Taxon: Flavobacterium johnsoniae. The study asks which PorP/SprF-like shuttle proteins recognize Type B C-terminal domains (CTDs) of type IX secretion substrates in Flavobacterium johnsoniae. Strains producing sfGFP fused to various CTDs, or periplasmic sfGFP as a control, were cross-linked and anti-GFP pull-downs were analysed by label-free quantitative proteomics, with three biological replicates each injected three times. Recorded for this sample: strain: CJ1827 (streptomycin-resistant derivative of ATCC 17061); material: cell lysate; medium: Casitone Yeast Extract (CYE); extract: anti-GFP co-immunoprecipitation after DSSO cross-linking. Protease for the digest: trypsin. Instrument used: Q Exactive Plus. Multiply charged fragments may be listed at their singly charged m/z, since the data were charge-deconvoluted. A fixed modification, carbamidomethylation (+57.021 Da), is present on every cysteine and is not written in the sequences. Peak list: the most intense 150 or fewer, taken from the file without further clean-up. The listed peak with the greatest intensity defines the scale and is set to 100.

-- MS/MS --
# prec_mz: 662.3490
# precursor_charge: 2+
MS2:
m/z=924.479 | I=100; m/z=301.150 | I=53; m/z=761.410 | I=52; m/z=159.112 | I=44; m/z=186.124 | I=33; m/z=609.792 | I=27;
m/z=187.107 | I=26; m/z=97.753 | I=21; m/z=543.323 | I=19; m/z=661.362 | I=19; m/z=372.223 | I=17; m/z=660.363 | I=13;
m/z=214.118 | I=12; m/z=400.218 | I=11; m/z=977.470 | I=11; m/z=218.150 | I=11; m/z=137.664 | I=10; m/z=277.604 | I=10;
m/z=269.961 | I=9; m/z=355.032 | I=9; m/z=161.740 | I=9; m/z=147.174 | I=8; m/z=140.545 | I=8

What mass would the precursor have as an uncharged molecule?
First m/z − 1.00728, then × 2: 1322.683 Da.

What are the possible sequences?
SVNVYTGTNAVAK [0.99]

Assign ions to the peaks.
a2: 159.112
internal-VN-28: 186.124
b2: 187.107
internal-VN: 214.118
y2: 218.150
b3: 301.150
a4: 372.223
b4: 400.218
y7: 660.363
y8: 761.410
y9: 924.479

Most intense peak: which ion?
The m/z 924.479 peak is y9, meaning the last 9 residues (YTGTNAVAK), charge 1+.

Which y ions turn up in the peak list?
y2, y7, y8 and y9.

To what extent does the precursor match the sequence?
Since the calculated m/z is 662.3488, the error works out to +0.3 ppm.